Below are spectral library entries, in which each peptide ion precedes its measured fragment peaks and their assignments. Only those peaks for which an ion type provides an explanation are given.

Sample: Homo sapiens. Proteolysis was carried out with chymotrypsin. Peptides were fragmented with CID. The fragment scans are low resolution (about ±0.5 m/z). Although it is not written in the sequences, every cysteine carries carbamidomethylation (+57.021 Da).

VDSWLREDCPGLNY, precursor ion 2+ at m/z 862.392
296.21,0.106 (y(2))
563.27,0.614 (y(5))
564.27,0.093 (y(5) M+1)
715.05,0.237 (b(12)++)
723.30,0.256 (y(6))
740.50,0.123 (b(6)-NH3)
755.32,0.085 (y(12)++)
757.51,0.132 (b(6))
758.39,0.076 (b(6) M+1)
772.04,0.854 (b(13)++)
838.39,0.064 (y(7))
853.55,0.352 (precursor-H2O++)
886.46,0.070 (b(7))
1001.40,0.283 (b(8))
1002.46,0.074 (b(8) M+1)
1123.47,0.097 (y(9))
1161.51,1.000 (b(9))
1162.51,0.254 (b(9) M+1)
1428.64,0.393 (b(12))
1429.65,0.116 (b(12) M+1)
Probability correct: 0.99

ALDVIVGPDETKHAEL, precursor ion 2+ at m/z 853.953
300.16,0.092 (b(3))
371.29,0.071 (a(4))
399.27,0.204 (b(4))
469.27,0.074 (y(4))
484.37,0.064 (a(5))
494.37,0.041 (b(5)-H2O)
512.38,0.162 (b(5))
597.38,0.074 (y(5))
598.36,0.079 (y(11)++)
611.43,0.143 (b(6))
668.39,0.090 (b(7))
698.47,0.049 (y(6))
704.61,0.147 (y(13)++)
724.07,0.330 (b(14)++)
747.44,0.060 (b(8)-H2O)
762.10,0.123 (y(14)++)
788.46,0.432 (b(15)++)
818.55,0.049 (y(15)++)
827.48,0.077 (y(7))
844.82,0.137 (precursor-H2O++)
1039.54,0.365 (y(9))
1040.53,0.085 (y(9) M+1)
1078.53,0.076 (y(10)-H2O)
1096.55,1.000 (y(10))
1097.56,0.268 (y(10) M+1)
1177.57,0.065 (y(11)-H2O)
1195.58,0.462 (y(11))
1196.59,0.132 (y(11) M+1)
1308.71,0.123 (y(12))
1309.68,0.040 (y(12) M+1)
Probability correct: 0.99

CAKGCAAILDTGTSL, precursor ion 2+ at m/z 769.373
478.30,0.237 (y(5))
593.30,0.352 (y(6))
706.36,0.877 (y(7))
707.38,0.372 (y(7) M+1)
719.37,0.369 (b(7))
720.41,0.217 (b(7) M+1)
819.47,0.233 (y(8))
832.41,1.000 (b(8))
833.39,0.657 (b(8) M+1)
945.48,0.758 (b(9))
946.47,0.459 (b(9) M+1)
1060.45,0.406 (b(10))
1161.51,0.231 (b(11))
Probability correct: 0.99